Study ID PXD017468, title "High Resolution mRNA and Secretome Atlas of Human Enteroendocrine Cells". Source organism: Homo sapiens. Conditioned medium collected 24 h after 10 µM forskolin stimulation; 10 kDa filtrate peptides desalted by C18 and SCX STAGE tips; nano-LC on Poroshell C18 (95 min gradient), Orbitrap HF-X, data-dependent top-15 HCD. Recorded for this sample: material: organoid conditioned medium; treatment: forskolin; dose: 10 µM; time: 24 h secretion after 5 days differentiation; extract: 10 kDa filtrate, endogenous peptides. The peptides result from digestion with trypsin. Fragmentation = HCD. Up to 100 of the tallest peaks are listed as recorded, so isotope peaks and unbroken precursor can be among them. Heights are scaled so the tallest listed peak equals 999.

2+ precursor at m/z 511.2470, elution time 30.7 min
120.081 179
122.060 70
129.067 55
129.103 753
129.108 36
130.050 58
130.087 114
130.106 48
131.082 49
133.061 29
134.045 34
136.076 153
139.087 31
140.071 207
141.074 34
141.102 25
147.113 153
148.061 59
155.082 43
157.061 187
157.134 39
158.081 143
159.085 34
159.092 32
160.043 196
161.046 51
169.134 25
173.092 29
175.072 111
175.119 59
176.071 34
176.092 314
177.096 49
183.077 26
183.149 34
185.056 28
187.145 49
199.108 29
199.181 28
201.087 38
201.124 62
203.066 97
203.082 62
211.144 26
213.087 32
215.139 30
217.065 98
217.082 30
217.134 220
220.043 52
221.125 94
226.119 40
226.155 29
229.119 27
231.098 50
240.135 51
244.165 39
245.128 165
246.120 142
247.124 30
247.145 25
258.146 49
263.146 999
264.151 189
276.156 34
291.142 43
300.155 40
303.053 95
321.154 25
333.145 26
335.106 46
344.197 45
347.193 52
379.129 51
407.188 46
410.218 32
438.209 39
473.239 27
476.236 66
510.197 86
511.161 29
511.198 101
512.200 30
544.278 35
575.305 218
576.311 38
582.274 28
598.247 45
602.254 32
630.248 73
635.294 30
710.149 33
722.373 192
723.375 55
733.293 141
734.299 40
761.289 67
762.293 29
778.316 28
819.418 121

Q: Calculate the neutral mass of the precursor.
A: 1020.479 Da, found by subtracting 1.00728 from the m/z and multiplying the difference by 2.

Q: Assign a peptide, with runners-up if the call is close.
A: SDPFVEAEK
Est. probability: 99%

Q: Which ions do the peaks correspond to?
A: 129.103 y1-H2O, 575.305 y5, 722.373 y6, 120.081 F immonium, 147.113 y1, 819.418 y7, 130.087 y1-NH3, 175.072 a2, 203.066 b2, 476.236 y4, 723.375 y6 isotope, 347.193 y3, 258.146 y2-H2O, 576.311 y5 isotope, 276.156 y2, 410.218 y7++, 185.056 b2-H2O

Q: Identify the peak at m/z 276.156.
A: The peak at m/z 276.156 is the ion y2, which here means the last 2 residues (EK), charge 1+.

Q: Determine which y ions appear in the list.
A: y1, y2, y3, y4, y5, y6 and y7.

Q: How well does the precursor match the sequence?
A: Using the theoretical m/z of 511.2455, one obtains an error of +3.0 ppm.

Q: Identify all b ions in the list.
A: b2.